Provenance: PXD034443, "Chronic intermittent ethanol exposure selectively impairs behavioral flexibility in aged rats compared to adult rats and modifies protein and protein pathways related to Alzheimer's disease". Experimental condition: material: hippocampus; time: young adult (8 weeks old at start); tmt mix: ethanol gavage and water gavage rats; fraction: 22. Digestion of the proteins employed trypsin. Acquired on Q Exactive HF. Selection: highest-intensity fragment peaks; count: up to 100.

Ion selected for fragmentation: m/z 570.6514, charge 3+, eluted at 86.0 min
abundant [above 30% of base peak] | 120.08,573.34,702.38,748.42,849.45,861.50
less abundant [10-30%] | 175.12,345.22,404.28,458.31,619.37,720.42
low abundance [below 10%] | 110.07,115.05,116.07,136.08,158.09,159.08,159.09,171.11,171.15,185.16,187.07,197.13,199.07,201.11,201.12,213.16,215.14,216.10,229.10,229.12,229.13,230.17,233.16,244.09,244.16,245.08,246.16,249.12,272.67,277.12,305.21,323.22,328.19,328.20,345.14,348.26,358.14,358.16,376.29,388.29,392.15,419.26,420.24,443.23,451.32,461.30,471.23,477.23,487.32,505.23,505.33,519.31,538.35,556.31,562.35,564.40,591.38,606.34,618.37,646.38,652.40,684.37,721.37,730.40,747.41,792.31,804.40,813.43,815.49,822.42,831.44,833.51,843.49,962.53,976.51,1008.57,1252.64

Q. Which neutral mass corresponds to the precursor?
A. 1708.932 Da. Working: subtract the proton mass 1.00728 from the m/z, then multiply by 3.

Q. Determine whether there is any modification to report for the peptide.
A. Yes. Present: a TMTpro tag on the N-terminus.

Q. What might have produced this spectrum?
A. [+304.2071]-VTGGELFEDIVAR
Probability correct: 0.99

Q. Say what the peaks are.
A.
175.12: y1
246.16: y2
345.22: y3
458.31: y4
573.34: y5
702.38: y6
849.45: y7
962.53: y8
404.28: b1
505.33: b2
562.35: b3
619.37: b4
748.42: b5
861.50: b6
1008.57: b7
1252.64: b9
158.09: y1-17
229.13: y2-17
328.20: y3-17
556.31: y5-17
684.37: y6-18
831.44: y7-18
487.32: b2-18
730.40: b5-18
843.49: b6-18
376.29: a1
591.38: a4
720.42: a5
833.51: a6
115.05: internal GG
159.08: internal TG
171.11: internal VA
185.16: internal IV-28
187.07: internal GE
201.12: internal DI-28
213.16: internal IV
216.10: internal TGG
229.12: internal DI
244.09: internal GGE
245.08: internal ED
249.12: internal FE-28
277.12: internal FE
328.19: internal DIV
345.14: internal TGGE
358.16: internal EDI
392.15: internal FED
505.23: internal LFED
120.08: F immonium
305.21: cleaved tag